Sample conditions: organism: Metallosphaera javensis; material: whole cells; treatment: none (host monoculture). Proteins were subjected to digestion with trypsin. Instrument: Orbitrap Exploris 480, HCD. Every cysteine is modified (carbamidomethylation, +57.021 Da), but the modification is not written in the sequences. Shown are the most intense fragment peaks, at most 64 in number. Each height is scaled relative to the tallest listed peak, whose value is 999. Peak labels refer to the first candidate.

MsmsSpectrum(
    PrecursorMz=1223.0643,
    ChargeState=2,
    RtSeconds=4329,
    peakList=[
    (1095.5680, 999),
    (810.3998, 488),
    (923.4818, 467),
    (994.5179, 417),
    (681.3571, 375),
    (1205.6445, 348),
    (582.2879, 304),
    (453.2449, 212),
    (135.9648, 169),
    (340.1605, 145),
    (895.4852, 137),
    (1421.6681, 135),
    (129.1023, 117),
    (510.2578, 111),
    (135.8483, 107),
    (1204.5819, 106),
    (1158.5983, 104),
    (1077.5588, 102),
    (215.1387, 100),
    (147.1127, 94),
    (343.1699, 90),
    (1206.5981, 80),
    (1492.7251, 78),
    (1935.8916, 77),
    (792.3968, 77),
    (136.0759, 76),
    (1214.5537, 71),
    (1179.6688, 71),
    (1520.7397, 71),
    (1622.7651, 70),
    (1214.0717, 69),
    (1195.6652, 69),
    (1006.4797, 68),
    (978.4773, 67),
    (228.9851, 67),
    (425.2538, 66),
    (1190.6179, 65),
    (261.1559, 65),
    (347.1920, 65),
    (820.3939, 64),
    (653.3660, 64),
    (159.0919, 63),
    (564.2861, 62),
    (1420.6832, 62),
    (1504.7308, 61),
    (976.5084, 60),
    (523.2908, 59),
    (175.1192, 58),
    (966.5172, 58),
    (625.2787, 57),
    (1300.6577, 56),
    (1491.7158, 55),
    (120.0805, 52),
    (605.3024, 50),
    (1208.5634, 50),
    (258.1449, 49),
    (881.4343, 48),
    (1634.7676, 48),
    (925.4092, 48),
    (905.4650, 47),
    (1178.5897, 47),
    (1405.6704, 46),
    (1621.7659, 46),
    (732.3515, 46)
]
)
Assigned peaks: 147.1127 = y(1); 347.1920 = y(3); 510.2578 = y(4); 625.2787 = y(5); 925.4092 = y(7); 343.1699 = b(3); 605.3024 = b(5); 820.3939 = b(7); 1006.4797 = b(8); 1208.5634 = b(9); 1421.6681 = b(11); 1520.7397 = b(12); 1634.7676 = b(13); 1935.8916 = b(15); 129.1023 = y(1)-18; 258.1449 = y(2)-18; 792.3968 = a(7); 978.4773 = a(8); 1214.0717 = precursor-18^2; 1214.5537 = precursor-17^2; 136.0759 = immonium Y; 159.0919 = immonium W
What it could be:
1. RADYVTNWW[+15.9949]NVVNWDYAEK 70%
Observed mass: 2444.114 Da